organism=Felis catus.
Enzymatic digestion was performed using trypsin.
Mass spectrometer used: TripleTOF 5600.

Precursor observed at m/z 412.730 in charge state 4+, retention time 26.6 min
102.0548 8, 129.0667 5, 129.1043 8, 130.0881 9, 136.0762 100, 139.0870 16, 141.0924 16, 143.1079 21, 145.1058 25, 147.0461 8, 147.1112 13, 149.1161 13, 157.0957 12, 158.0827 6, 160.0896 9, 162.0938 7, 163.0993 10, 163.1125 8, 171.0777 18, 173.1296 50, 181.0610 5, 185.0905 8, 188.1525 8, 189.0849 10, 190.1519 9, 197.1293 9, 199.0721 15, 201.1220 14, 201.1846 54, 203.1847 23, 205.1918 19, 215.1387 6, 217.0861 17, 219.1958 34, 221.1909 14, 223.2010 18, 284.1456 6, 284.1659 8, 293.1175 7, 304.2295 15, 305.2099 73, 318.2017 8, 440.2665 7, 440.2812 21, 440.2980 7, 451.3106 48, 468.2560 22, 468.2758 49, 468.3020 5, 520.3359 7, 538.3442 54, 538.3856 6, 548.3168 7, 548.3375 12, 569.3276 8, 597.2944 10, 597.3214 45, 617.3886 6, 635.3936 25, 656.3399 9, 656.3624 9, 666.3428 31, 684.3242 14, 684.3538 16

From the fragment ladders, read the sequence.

Precursor (4+) at m/z 412.730: neutral mass 1646.891 Da.

y-ion ladder, read starting at the C-terminus, from H2O plus a proton (19.018):
y1 451.3106: +432.2928 = K(+304.21)
y2 538.3442: +87.0336 = S
y3 635.3936: +97.0494 = P
Interval from the last y ion to the full peptide (MH+): 1012.50 = an unread stretch

The b ions, taken from the N-terminus, build up from a proton (1.007):
b1 468.2758: +467.2685 = Y with the terminal +304.21
b2 597.3214: +129.0456 = E
b3 684.3538: +87.0324 = S

Across the two ladders, b 684.3538 to the complement of y 635.3936: 329.16 = an unread stretch

Sequence with mass gaps: (itraq8)-YES<329.16>PSK(itraq8).

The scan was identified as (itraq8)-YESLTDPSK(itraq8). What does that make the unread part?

329.16: LTD, 329.159 by calculation
Peptide mass: 1646.898 Da (calculated).

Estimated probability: 99%
Annotated peaks: 102.0548 is imm E, 136.0762 is imm Y, 305.2099 is tag ion, 318.2017 is y3^2, 440.2812 is a1, 451.3106 is y1, 468.2758 is b1, 520.3359 is y2-18, 538.3442 is y2, 569.3276 is a2, 597.3214 is b2, 617.3886 is y3-18, 635.3936 is y3, 656.3624 is a3, 666.3428 is b3-18, 684.3538 is b3